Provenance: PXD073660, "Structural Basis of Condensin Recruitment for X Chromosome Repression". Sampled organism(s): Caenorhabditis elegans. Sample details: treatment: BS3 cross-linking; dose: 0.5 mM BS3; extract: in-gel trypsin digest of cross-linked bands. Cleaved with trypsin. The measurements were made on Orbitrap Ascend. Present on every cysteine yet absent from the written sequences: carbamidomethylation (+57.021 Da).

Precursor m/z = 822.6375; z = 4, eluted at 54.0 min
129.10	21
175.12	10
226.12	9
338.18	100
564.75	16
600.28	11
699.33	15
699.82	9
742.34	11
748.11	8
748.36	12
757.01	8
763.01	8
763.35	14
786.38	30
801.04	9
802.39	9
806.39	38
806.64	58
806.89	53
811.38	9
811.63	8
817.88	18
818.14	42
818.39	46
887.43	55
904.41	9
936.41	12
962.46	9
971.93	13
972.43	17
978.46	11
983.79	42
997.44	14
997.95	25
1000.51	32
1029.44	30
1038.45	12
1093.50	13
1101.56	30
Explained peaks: -
Match: no peptide assigned